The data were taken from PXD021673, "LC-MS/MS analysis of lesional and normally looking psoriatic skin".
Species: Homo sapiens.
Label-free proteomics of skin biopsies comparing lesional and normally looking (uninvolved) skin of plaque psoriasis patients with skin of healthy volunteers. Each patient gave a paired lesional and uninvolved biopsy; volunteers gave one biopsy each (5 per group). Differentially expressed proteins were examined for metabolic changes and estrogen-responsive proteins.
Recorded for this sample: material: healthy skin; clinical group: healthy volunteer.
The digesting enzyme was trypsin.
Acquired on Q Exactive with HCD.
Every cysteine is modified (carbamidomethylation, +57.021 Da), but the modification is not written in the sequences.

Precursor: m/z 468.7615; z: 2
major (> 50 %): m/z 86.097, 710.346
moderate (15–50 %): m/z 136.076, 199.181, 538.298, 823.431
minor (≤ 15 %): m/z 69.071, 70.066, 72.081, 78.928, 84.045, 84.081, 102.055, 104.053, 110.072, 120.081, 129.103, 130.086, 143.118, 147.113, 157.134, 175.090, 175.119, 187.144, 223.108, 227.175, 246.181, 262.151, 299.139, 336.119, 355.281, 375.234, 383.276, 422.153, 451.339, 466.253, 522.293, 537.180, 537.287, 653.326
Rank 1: ILGDYLSR, high
Molecular formula: C42H69N11O13; Error: +0.9 ppm; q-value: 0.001; Termini: one end was not made by the enzyme; Order not fixed by the main ion series: none
Peaks accounted for: immonium L/I 86.097, y6 710.346, a2 199.181, y4 538.298, y7 823.431, immonium Y 136.076, b2 227.175, y1 175.119, y5 653.326, int GDY 336.119, y3 375.234, y2 262.151